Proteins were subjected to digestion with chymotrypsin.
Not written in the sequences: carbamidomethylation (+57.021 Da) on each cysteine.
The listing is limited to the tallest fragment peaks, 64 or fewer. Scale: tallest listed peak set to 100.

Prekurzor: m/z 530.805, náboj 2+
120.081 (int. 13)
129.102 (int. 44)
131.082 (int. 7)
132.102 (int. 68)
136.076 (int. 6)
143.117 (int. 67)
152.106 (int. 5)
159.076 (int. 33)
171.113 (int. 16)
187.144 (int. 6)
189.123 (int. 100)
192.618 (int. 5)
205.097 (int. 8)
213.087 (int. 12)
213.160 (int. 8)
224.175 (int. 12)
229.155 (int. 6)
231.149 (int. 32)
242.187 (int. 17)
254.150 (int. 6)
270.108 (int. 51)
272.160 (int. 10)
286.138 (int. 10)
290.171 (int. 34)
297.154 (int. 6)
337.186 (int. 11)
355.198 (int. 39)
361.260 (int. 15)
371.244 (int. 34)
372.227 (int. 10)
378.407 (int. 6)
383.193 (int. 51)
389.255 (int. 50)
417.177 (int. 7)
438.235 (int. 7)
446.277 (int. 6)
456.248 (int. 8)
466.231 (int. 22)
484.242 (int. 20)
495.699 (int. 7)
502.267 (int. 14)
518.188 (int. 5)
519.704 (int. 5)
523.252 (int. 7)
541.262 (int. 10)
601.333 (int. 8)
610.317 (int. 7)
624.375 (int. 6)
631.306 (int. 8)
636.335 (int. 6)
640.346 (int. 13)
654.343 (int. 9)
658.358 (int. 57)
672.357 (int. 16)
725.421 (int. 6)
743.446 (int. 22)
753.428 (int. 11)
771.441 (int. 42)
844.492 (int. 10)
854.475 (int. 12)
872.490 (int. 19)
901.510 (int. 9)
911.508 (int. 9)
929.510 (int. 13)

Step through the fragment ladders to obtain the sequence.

In neutral form, the 2+ precursor at m/z 530.805 has a mass of 1059.595 Da.

y fragments, read from the C-terminus, starting with one water and one proton (19.018):
y1 132.102: +113.084 = L/I
y2 189.123: +57.021 = G
y3 290.171: +101.048 = T
y? 672.357: +382.186 = a stretch that the mass alone does not identify
From the end of the y ladder to the whole peptide (MH+): 388.25 = a stretch that the mass alone does not identify

In the b series, reading runs from the N-terminus and begins at a proton (1.007):
b2 242.187: +241.180 = a gap consistent with K + L/I
b3 389.255: +147.068 = F
b5 601.333: +212.078 = a gap consistent with D + P
b6 658.358: +57.025 = G
b7 771.441: +113.083 = L/I
b8 872.490: +101.049 = T
b9 929.510: +57.020 = G
Gap from the last b ion to MH+ - H2O: 113.08 = L/I

From these steps alone: <gap 241.180>F<gap 212.078>GLTGL. Leu and Ile weigh the same, so both are written L.

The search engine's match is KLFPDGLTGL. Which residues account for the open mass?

241.180: KL, 241.179 by calculation
212.078: PD, 212.080 by calculation
Peptide mass: 1059.596 Da (calculated).

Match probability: 99%
Fragment matches: 120.081 = Imm-F | 131.082 = int. TG-CO | 132.102 = y1 | 159.076 = int. TG | 171.113 = y2-H2O | 189.123 = y2 | 213.087 = int. PD | 224.175 = b2-H2O | 242.187 = b2 | 270.108 = int. PDG | 272.160 = y3-H2O | 286.138 = int. DGL | 290.171 = y3 | 361.260 = a3 | 371.244 = b3-H2O | 372.227 = b3-NH3 | 383.193 = int. PDGL | 389.255 = b3 | 417.177 = int. FPDG | 484.242 = int. PDGLT | 541.262 = int. PDGLTG | 601.333 = b5 | 640.346 = b6-H2O | 654.343 = y7-H2O | 658.358 = b6 | 672.357 = y7 | 743.446 = a7 | 753.428 = b7-H2O | 771.441 = b7 | 844.492 = a8 | 854.475 = b8-H2O | 872.490 = b8 | 901.510 = a9 | 929.510 = b9